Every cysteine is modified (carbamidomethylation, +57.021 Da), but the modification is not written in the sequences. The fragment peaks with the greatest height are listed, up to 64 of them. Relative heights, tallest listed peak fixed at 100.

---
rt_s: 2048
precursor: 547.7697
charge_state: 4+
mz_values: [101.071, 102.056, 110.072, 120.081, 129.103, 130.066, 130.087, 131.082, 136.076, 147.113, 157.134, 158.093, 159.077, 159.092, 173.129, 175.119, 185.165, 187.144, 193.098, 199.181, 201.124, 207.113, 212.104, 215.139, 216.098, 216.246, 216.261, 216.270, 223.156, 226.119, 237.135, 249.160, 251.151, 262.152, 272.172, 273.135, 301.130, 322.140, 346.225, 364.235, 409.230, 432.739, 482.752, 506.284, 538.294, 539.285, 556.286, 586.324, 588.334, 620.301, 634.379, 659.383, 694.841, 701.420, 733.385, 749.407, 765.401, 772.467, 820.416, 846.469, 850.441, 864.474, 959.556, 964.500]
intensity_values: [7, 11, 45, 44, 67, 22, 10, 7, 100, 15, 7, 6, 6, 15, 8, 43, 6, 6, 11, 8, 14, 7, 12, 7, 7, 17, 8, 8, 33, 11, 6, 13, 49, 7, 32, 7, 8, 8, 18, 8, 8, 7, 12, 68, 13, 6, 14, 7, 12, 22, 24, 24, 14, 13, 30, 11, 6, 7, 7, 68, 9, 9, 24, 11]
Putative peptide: LKNWEEGGYFNTDKPHPR - 0.99
PTMs: none; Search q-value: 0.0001; Protein: Fatty acid CoA ligase Acsl3 (ACSL3, O95573); Protein positions: 508-525; Taxon: Homo sapiens; Neutral mass: 2187.050 Da; Stretches of unproven order: L1-E6, G7-Y9, N11-T12
Peak identities: 102.056 -> imm(E); 110.072 -> imm(H); 120.081 -> imm(F); 136.076 -> imm(Y); 158.093 -> y1-17; 159.092 -> imm(W); 175.119 -> y1; 272.172 -> y2; 409.230 -> y3; 482.752 -> y8^2+; 506.284 -> y4; 556.286 -> y9^2+; 634.379 -> y5; 694.841 -> y12^2+; 749.407 -> y6; 964.500 -> y8

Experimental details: Antibody cross-linked to CNBr-activated Sepharose 4B, pull-down from membrane or nuclear extracts; target band excised from Coomassie-stained SDS-PAGE, in-gel digested; LC-MS/MS on Q Exactive or LTQ Orbitrap Velos. The proteins were cleaved with trypsin. Method used for fragmentation: HCD.